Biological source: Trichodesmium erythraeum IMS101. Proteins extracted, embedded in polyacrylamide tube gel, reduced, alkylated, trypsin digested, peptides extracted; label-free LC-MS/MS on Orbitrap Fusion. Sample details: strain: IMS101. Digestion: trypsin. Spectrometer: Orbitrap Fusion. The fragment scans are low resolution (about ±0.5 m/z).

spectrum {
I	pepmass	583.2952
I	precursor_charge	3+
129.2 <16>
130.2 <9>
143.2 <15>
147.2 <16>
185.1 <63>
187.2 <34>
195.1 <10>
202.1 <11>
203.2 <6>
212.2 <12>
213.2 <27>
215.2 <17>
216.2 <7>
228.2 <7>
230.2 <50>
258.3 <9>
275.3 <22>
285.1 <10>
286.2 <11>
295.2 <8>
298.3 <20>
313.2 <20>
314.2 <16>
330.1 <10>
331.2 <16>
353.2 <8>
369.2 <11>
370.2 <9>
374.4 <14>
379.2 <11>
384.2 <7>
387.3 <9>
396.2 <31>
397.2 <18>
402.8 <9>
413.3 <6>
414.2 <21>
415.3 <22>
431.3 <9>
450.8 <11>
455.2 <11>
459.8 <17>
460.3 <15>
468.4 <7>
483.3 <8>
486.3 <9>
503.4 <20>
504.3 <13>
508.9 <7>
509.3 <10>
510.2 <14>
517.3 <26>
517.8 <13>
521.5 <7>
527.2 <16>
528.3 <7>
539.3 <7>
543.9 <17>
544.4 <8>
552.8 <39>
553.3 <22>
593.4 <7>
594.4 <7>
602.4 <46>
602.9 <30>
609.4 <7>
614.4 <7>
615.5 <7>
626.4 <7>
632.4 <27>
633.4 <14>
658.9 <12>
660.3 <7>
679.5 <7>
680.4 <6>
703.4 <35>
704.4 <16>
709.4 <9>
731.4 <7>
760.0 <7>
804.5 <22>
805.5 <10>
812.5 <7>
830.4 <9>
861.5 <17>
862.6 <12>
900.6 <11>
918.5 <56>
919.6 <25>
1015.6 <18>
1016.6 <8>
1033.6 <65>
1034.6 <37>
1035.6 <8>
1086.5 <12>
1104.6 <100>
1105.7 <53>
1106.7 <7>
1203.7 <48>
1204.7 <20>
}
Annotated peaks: 147.2 y1, 275.3 y2, 374.4 y3, 503.4 y4, 632.4 y5, 703.4 y6, 804.5 y7, 402.8 y7(2+), 861.5 y8, 431.3 y8(2+), 918.5 y9, 459.8 y9(2+), 1033.6 y10, 1104.6 y11, 552.8 y11(2+), 1203.7 y12, 602.4 y12(2+), 658.9 y13(2+), 709.4 y14(2+), 760.0 y15(2+), 230.2 b2, 331.2 b3, 830.4 b8, 129.2 y1-18, 258.3 y2-17, 486.3 y4-17, 900.6 y9-18, 1015.6 y10-18, 593.4 y12-18(2+), 212.2 b2-18, 313.2 b3-18, 414.2 b4-18, 626.4 b6-18, 812.5 b8-18, 202.1 a2, 517.3 y10(2+) or a5, 633.4 y5 iso1, 704.4 y6 iso1, 805.5 y7 iso1, 862.6 y8 iso1, 919.6 y9 iso1, 1016.6 y10-18 iso1, 1034.6 y10 iso1, 1105.7 y11 iso1, 1204.7 y12 iso1
Best candidate: DNTTIVADGGTAEEVKK
Chance of being right: 99%
Formula: C72H122N20O30; Calculated mass: 1746.8636 Da; Error: +0.1 ppm; Bonds covered: 15 of 16; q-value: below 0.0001; Neutral mass: 1746.864 Da